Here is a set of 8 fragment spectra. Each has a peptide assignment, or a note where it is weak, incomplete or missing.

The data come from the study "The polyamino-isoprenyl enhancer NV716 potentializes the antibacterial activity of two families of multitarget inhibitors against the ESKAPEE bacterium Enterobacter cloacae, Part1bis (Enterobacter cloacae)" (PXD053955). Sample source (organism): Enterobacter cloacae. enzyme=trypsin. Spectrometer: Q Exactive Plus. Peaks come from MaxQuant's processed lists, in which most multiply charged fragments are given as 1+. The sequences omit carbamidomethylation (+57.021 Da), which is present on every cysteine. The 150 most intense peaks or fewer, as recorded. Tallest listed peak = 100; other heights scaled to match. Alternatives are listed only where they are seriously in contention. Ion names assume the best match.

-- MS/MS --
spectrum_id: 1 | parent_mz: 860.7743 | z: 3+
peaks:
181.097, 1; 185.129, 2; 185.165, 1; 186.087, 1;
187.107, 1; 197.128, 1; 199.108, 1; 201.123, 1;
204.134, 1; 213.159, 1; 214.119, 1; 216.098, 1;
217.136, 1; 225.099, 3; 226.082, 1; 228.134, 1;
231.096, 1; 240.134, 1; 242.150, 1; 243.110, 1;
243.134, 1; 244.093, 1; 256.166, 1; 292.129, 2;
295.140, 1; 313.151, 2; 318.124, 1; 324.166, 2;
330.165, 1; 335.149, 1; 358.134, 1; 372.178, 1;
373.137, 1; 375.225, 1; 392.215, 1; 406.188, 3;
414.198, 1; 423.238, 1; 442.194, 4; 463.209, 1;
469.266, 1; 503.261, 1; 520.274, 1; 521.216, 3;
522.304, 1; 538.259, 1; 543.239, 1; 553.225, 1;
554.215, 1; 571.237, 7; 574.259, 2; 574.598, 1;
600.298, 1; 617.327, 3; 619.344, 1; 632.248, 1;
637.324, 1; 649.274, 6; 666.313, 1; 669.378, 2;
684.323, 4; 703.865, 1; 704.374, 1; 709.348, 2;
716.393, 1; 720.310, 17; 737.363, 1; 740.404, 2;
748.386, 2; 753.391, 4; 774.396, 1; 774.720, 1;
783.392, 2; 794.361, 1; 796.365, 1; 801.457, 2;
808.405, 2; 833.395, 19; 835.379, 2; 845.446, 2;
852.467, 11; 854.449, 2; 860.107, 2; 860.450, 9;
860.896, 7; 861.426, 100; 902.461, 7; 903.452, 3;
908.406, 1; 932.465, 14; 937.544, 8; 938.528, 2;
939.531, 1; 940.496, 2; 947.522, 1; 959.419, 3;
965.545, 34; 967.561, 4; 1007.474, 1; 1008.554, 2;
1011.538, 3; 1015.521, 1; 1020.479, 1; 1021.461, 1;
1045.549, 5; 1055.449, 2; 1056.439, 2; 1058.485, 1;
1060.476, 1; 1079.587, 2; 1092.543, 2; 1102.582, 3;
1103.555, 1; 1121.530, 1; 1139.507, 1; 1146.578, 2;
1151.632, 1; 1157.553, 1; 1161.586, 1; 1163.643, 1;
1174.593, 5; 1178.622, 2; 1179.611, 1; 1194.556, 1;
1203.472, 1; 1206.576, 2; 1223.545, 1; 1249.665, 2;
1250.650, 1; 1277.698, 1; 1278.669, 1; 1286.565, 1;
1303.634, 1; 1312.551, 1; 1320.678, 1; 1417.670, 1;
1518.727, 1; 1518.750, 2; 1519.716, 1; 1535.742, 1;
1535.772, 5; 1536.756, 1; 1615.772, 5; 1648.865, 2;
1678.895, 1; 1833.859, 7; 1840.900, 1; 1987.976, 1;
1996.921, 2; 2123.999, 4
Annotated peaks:
335.15 → y2 +CR
406.19 → y3 +A
521.22 → y4 +D
649.27 → y5 +Q
720.31 → y6 +A
833.40 → y7 +I
932.47 → y8 +V
1045.55 → y9 +L
1174.59 → y10 +E
1303.63 → y11 +E
1417.67 → y12 +N
709.35 → y12^2+
1518.73 → y13 +T
1615.77 → y14 +P
808.41 → y14^2+
753.39 → b7
852.47 → b8 +V
965.55 → b9 +I
1163.64 → b11 +PT
1277.70 → b12 +N
703.87 → b13^2+ +E
1535.77 → b14 +E
1648.87 → b15 +L
318.12 → y2-NH3
632.25 → y5-NH3
1157.55 → y10-NH3
947.52 → b9-H2O
1518.75 → b14-NH3
937.54 → a9
181.10 → PT-H2O internal
185.13 → AI internal
185.17 → IV-CO internal
199.11 → PT internal
213.16 → IV internal
216.10 → TN internal
226.08 → NE-H2O internal
243.13 → EL internal
244.09 → NE internal
295.14 → PTN-H2O internal
313.15 → PTN internal
372.18 → EEL internal
373.14 → NEE internal
442.19 → PTNE internal
571.24 → PTNEE internal
684.32 → PTNEEL internal
Proposed peptide: EGT(+27.99)RPAIVIPTNEELVIAQDACR
Match probability: 65%
Lower-ranked matches: (+27.99)-EGTRPAIVIPTNEELVIAQDACR (prob. 10%); something else (prob. 25%)
The fragments leave the site open.

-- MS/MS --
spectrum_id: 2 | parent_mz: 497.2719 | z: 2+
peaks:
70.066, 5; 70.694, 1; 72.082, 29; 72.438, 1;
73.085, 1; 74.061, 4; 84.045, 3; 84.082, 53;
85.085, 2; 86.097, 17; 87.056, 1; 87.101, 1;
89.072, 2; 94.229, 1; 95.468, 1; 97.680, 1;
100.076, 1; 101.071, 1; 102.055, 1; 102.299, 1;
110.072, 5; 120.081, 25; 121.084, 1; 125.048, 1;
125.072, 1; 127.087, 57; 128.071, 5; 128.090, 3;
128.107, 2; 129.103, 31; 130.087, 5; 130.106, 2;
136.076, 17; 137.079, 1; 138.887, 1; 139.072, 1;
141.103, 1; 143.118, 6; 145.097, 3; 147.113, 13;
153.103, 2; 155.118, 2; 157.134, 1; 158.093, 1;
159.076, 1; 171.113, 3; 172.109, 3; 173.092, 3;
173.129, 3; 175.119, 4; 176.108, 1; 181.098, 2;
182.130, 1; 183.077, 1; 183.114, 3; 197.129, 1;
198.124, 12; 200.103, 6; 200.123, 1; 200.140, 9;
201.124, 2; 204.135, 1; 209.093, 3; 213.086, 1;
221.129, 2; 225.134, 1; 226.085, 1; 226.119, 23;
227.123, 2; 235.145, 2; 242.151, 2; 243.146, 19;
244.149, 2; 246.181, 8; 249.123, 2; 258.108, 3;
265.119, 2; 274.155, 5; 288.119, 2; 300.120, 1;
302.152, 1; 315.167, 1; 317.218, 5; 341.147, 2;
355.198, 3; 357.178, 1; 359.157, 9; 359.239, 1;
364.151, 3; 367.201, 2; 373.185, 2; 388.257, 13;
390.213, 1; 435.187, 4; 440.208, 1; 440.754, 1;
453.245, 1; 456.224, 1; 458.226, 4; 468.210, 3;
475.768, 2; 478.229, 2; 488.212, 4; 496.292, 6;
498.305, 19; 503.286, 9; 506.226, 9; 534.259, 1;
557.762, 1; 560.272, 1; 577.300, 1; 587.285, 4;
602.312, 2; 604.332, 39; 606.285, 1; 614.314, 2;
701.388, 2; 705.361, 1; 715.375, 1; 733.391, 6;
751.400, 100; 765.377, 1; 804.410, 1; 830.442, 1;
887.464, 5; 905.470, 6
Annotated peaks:
147.11 → y1 +K
751.40 → y7
243.15 → b2 +K(+43.01)A
315.17 → b6^2+
129.10 → y1-H2O
130.09 → y1-NH3
200.14 → y2-H2O
201.12 → y2-NH3
733.39 → y7-H2O
367.20 → y7-H2O^2+
804.41 → y8-H2O
225.13 → b2-H2O
226.12 → b2-NH3
288.12 → ASE internal
84.05 → Imm-E-H2O
84.08 → Imm-K-NH3
86.10 → Imm-L/I
102.06 → Imm-E
120.08 → Imm-F
85.09 → Imm-K-NH3 iso1
87.10 → Imm-L/I iso1
121.08 → Imm-F iso1
130.11 → y1-H2O iso1
227.12 → b2-NH3 iso1
244.15 → b2 iso1
Proposed peptide: K(+43.01)ASEIGFAK
Match probability: 90%
Monoisotopic mass: 992.5291 Da
Precursor mass error: +0.2 ppm

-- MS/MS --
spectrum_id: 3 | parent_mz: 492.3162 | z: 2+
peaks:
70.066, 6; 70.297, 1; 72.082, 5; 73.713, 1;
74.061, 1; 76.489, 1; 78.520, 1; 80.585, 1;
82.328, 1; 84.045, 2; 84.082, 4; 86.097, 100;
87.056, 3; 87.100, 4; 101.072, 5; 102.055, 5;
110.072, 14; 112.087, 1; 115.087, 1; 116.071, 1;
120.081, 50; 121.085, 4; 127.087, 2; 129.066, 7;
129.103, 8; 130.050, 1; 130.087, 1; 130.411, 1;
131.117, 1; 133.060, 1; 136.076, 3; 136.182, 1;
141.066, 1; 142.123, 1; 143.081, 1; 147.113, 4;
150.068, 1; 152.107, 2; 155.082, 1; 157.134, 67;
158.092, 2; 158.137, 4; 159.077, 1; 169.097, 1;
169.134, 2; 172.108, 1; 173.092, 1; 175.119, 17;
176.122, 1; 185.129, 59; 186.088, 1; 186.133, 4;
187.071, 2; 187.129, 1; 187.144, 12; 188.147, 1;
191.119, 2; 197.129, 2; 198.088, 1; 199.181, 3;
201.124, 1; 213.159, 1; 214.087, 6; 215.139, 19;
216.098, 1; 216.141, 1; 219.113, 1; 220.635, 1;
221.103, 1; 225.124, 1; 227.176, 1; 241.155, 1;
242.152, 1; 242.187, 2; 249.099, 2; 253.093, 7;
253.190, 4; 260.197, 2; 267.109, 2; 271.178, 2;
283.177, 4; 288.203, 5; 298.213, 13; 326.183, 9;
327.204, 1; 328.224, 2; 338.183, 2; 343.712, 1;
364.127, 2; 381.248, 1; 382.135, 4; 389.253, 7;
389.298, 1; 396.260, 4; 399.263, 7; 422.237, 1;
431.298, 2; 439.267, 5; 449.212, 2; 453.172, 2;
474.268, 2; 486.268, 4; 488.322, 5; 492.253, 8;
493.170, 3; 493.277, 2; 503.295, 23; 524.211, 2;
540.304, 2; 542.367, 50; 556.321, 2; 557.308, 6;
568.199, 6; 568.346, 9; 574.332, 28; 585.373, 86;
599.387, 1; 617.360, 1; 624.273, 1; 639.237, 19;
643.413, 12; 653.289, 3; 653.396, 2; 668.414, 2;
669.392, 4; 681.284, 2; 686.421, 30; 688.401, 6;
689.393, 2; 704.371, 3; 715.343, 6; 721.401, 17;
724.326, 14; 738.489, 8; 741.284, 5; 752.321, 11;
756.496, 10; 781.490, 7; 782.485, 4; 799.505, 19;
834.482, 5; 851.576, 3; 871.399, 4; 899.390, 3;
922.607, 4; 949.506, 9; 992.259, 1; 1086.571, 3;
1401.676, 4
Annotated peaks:
147.11 → y1 +K
260.20 → y2 +L
431.30 → y3 +K(+43.01)
488.32 → y4 +G
585.37 → y5 +P
686.42 → y6 +T
343.71 → y6^2+
799.51 → y7 +L
185.13 → b2 +AL
298.21 → b3 +L
399.26 → b4 +T
129.10 → y1-H2O
130.09 → y1-NH3
242.19 → y2-H2O
568.35 → y5-NH3
668.41 → y6-H2O
669.39 → y6-NH3
781.49 → y7-H2O
381.25 → b4-H2O
157.13 → a2
127.09 → PG-CO internal
155.08 → PG internal
187.14 → LT-CO internal
197.13 → LT-H2O internal
199.18 → LL-CO internal
215.14 → LT internal
227.18 → LL internal
326.18 → PGK(+43.01) internal
328.22 → LLT internal
439.27 → PGK(+43.01)L internal
70.07 → Imm-P
74.06 → Imm-T
84.08 → Imm-K-NH3
86.10 → Imm-L/I
87.10 → Imm-L/I iso1
158.14 → a2 iso1
186.13 → b2 iso1
188.15 → LT-CO internal iso1
216.14 → LT internal iso1
Proposed peptide: ALLTPGK(+43.01)LK
Match probability: 90%
Monoisotopic mass: 982.6175 Da
Precursor mass error: +0.3 ppm

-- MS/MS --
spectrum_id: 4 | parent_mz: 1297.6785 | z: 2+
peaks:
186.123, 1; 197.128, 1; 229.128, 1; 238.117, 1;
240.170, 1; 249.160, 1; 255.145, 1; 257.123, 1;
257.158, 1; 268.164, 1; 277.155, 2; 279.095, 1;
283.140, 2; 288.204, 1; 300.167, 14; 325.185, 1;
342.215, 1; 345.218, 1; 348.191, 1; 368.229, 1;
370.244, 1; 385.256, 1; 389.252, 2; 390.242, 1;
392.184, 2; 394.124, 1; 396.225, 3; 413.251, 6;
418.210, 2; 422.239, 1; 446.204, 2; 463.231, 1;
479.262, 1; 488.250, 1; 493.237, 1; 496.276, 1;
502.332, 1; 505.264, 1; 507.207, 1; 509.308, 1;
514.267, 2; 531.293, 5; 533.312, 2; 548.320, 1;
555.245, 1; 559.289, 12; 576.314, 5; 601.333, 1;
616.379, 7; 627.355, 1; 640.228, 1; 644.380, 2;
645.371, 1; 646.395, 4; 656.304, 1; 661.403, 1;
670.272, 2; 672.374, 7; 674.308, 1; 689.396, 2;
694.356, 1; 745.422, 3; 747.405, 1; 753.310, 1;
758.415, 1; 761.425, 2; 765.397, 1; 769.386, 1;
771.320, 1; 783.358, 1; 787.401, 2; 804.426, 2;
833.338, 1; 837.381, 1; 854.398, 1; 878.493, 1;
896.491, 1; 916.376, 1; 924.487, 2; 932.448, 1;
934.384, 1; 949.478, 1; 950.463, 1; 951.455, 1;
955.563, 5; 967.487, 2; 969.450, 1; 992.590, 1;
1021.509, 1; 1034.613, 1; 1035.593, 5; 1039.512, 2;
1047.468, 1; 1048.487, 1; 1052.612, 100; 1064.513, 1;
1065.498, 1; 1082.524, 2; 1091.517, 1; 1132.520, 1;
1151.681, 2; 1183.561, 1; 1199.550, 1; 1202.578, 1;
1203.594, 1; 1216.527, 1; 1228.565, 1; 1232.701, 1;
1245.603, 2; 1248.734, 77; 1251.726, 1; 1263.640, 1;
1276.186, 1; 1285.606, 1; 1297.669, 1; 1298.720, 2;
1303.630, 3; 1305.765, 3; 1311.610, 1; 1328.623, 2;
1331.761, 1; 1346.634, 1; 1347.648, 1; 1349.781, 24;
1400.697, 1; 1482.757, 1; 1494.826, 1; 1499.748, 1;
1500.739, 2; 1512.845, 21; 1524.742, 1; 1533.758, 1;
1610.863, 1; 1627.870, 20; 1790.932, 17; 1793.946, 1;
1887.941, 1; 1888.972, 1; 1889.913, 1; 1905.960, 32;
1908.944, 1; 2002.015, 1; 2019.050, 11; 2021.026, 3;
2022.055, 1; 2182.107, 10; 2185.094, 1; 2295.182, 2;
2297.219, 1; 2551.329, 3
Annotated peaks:
288.20 → y2 +LR
389.25 → y3 +T
502.33 → y4 +L
616.38 → y5 +N
745.42 → y6 +E
955.56 → y8 +PL
1052.61 → y9 +P
1151.68 → y10 +V
1248.73 → y11 +P
1349.78 → y12 +T
1512.85 → y13 +Y
1627.87 → y14 +D
1790.93 → y15 +Y
1905.96 → y16 +D
2019.05 → y17 +I
2182.11 → y18 +Y
2295.18 → y19 +L
300.17 → b3 +AGK(+43.01)
413.25 → b4 +L
576.31 → b5 +Y
689.40 → b6 +I
804.43 → b7 +D
967.49 → b8 +Y
1082.52 → b9 +D
1346.63 → b11 +YT
1035.59 → y9-NH3
1331.76 → y12-H2O
1494.83 → y13-H2O
1887.94 → y16-H2O
2002.02 → y17-NH3
283.14 → b3-NH3
396.23 → b4-NH3
559.29 → b5-NH3
672.37 → b6-NH3
787.40 → b7-NH3
949.48 → b8-H2O
950.46 → b8-NH3
1064.51 → b9-H2O
1065.50 → b9-NH3
1228.57 → b10-NH3
1328.62 → b11-H2O
1524.74 → b13-H2O
385.26 → a4
548.32 → a5
661.40 → a6
197.13 → PV internal
229.13 → GK(+43.01) internal
249.16 → LY-CO internal
277.16 → LY internal
342.22 → GK(+43.01)L internal
390.24 → LYI internal
392.18 → YID internal
394.12 → DYD internal
505.26 → LYID internal
507.21 → IDYD internal
555.25 → YIDY internal
1347.65 → b11 iso1
Proposed peptide: AGK(+43.01)LYIDYDYTPVPPLENLTLR
Match probability: 55%
Lower-ranked matches: (+43.01)-AGKLYIDYDYTPVPPLENLTLR (prob. 35%)
The fragments leave the site open.

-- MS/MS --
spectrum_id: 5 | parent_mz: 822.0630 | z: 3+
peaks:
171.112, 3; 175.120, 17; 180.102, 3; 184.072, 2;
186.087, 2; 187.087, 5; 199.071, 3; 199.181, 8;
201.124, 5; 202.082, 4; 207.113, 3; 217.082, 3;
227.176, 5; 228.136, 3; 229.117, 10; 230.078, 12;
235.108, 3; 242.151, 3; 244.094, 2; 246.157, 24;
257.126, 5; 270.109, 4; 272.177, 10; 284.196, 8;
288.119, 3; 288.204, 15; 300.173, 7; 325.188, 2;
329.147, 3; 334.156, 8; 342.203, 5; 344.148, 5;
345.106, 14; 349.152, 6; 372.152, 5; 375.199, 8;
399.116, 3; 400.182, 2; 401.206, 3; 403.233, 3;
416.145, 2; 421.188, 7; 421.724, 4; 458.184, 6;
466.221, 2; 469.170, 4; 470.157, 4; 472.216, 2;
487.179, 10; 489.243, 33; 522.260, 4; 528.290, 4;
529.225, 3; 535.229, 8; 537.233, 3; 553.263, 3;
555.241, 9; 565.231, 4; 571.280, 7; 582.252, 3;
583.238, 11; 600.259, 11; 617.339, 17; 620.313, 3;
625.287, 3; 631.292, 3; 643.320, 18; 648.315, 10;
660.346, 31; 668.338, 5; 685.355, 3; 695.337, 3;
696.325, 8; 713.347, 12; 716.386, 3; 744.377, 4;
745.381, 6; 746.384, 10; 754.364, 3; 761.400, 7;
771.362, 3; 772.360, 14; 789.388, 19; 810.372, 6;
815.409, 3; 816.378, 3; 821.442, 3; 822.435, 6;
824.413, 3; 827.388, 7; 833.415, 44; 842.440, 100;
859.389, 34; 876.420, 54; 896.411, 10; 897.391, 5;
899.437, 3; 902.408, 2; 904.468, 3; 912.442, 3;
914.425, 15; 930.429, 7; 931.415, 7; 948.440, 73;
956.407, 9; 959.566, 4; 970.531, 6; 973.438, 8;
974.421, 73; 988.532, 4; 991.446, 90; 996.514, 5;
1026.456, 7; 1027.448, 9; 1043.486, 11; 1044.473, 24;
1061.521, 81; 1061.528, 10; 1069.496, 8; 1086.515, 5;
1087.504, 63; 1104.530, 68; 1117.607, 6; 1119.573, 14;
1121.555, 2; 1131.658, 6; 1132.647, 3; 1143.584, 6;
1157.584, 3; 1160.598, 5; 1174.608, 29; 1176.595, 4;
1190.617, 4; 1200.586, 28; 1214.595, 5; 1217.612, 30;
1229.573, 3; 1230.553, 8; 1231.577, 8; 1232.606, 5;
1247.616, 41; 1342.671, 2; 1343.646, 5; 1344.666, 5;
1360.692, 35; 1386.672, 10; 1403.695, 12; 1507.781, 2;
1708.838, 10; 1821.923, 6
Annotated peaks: no assignments
Proposed peptide: unknown

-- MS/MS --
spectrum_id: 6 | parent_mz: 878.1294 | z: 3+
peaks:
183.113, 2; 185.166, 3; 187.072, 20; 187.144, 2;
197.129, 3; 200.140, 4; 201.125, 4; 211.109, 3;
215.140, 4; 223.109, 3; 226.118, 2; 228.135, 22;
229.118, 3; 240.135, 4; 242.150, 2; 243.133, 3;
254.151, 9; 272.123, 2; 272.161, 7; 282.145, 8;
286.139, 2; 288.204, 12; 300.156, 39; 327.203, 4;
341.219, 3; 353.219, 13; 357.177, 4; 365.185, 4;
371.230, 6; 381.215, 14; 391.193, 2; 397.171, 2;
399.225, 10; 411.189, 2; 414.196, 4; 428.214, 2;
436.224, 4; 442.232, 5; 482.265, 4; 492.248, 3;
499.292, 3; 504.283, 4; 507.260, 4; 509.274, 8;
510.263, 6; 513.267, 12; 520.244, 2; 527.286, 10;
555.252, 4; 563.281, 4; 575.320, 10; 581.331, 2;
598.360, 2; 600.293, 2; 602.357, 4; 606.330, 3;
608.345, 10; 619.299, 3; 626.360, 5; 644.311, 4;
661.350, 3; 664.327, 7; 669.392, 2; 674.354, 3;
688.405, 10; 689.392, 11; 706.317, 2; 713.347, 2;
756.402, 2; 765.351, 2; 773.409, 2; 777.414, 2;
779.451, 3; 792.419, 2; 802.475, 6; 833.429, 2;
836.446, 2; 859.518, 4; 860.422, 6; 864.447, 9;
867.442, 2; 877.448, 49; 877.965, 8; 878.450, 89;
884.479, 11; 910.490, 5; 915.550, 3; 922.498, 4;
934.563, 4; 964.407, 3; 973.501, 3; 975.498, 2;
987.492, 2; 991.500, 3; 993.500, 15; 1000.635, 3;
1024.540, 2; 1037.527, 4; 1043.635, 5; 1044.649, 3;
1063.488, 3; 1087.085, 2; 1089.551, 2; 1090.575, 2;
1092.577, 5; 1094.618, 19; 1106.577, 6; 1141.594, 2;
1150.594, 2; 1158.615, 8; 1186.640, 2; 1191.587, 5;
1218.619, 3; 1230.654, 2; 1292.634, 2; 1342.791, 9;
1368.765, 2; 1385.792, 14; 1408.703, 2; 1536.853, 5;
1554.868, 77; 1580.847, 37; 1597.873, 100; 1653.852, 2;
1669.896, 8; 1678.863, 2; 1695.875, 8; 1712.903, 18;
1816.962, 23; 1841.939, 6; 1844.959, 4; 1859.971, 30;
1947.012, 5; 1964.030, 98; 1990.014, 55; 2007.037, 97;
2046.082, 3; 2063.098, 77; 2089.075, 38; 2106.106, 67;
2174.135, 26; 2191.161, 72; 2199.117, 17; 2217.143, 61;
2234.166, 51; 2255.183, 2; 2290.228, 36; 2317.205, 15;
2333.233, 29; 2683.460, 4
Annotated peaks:
288.20 → y2 +LR
504.28 → y4 +SE
575.32 → y5 +A
688.41 → y6 +L
1043.64 → y9 +ALK(+43.01)
1385.79 → y12 +RAD
1597.87 → y14 +PD
1712.90 → y15 +D
1859.97 → y16 +F
2007.04 → y17 +F
2106.11 → y18 +V
2234.17 → y19 +Q
2333.23 → y20 +V
187.07 → b2 +EG
300.16 → b3 +I
399.23 → b4 +V
527.29 → b5 +Q
626.36 → b6 +V
1368.77 → y12-NH3
1580.85 → y14-NH3
1695.88 → y15-NH3
1990.01 → y17-NH3
2089.08 → y18-NH3
2217.14 → y19-NH3
1158.62 → y20-NH3^2+
282.15 → b3-H2O
381.22 → b4-H2O
509.27 → b5-H2O
510.26 → b5-NH3
608.35 → b6-H2O
756.40 → b7-NH3
2199.12 → b20-NH3
272.16 → a3
371.23 → a4
499.29 → a5
598.36 → a6
200.14 → VQ-CO internal
215.14 → EL-CO internal
228.14 → VQ internal
243.13 → EL internal
327.20 → VQV internal
341.22 → IVQ internal
555.25 → PDRAD internal
Proposed peptide: EGIVQVFFDPDRADALK(+43.01)LASELR
Match probability: 35%
Lower-ranked matches: something else (prob. 65%)

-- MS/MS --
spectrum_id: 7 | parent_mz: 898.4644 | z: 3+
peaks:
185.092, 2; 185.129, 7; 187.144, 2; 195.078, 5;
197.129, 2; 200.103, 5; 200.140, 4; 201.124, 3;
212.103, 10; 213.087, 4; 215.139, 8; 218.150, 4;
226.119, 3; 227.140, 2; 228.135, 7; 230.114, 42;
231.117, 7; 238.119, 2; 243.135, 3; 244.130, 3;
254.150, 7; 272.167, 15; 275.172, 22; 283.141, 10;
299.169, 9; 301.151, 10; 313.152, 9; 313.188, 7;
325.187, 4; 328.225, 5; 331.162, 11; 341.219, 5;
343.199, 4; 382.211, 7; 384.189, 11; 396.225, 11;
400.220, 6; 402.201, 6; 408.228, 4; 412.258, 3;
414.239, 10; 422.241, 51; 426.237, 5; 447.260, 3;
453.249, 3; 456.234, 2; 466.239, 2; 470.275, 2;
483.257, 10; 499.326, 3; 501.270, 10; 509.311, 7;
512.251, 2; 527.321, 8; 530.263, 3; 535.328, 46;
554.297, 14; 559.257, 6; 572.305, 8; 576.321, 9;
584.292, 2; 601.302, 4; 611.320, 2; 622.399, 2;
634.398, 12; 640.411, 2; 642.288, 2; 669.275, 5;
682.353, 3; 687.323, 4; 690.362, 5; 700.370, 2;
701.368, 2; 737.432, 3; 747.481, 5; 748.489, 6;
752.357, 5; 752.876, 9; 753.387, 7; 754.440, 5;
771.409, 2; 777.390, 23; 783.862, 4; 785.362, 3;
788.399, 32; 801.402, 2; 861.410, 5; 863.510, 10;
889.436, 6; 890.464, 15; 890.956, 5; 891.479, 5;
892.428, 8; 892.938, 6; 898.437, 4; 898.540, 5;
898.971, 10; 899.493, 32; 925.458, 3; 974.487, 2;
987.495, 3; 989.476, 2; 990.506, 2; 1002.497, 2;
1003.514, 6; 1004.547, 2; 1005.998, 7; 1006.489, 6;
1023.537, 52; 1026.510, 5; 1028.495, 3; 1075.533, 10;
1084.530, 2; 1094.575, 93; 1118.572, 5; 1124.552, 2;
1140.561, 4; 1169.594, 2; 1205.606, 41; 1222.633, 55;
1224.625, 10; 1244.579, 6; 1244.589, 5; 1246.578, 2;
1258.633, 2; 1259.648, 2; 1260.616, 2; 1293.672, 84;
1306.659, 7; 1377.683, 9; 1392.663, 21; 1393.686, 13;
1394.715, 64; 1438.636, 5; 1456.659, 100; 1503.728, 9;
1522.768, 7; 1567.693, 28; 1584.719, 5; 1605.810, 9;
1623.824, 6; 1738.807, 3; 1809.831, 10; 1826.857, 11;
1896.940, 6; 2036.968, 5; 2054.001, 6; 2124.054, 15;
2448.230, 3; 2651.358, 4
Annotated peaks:
576.32 → y5
788.40 → y7 +PD
925.46 → y8 +H
1026.51 → y9 +T
1244.58 → y11 +AM(+15.99)
1456.66 → y13 +PD
1584.72 → y14 +Q
1826.86 → y16 +AK(+43.01)
2054.00 → y18 +NL
185.13 → b2 +IA
313.19 → b3 +Q
414.24 → b4 +T
527.32 → b5 +L
640.41 → b6 +L
1392.66 → y13-CH4SO
1567.69 → y14-NH3
783.86 → y14-H2O^2+
1738.81 → y15-NH3
1809.83 → y16-NH3
2036.97 → y18-NH3
1075.53 → y19-NH3^2+
396.23 → b4-H2O
509.31 → b5-H2O
622.40 → b6-H2O
499.33 → a5
283.14 → AQT-H2O internal
301.15 → AQT internal
325.19 → QTL-H2O internal
328.23 → TLL internal
341.22 → LLN internal
343.20 → QTL internal
412.26 → LNLA internal
470.28 → NLAK(+43.01) internal
512.25 → K(+43.01)QPD internal
Proposed peptide: IAQTLLNLAK(+43.01)QPDAM(+15.99)THPDGMQIK
Match probability: 90%
Monoisotopic mass: 2692.3677 Da
Precursor mass error: +1.4 ppm

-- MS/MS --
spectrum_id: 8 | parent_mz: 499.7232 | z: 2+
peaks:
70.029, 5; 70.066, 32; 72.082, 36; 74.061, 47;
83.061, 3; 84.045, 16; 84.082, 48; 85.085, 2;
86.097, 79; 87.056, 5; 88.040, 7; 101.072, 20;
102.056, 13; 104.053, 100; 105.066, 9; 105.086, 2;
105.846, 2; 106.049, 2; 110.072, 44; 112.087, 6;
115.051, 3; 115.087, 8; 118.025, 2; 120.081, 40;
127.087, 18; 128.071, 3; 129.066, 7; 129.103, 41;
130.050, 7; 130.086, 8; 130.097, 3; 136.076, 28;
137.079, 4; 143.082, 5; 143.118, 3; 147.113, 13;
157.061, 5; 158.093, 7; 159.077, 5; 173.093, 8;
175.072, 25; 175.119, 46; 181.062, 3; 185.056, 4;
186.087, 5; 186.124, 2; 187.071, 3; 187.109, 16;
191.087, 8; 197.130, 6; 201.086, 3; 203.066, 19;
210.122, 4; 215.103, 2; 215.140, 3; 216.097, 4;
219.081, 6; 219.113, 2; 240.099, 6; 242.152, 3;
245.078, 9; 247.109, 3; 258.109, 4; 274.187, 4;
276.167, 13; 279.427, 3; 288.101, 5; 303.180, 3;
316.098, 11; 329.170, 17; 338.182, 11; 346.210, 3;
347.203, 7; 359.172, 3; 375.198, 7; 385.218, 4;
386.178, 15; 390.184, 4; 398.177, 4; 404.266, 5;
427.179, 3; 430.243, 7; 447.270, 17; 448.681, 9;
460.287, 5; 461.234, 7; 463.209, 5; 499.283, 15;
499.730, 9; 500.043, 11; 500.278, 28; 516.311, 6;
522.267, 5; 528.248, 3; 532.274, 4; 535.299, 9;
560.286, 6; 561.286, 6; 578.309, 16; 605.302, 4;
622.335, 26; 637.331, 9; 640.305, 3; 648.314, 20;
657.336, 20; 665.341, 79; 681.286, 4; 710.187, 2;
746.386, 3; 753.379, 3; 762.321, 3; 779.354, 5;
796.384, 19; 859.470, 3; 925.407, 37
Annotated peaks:
175.12 → y1 +R
276.17 → y2 +T
447.27 → y3 +K(+43.01)
578.31 → y4 +M
665.34 → y5 +S
796.38 → y6 +M
203.07 → b2 +DS
158.09 → y1-NH3
430.24 → y3-NH3
561.29 → y4-NH3
648.31 → y5-NH3
779.35 → y6-NH3
390.18 → y6-NH3^2+
185.06 → b2-H2O
316.10 → b3-H2O
88.04 → a1
175.07 → a2
74.06 → Imm-T
104.05 → Imm-M
112.09 → Imm-R-NH3
Proposed peptide: DSMSMK(+43.01)TR
Match probability: 90%
Monoisotopic mass: 997.4321 Da
Precursor mass error: -0.3 ppm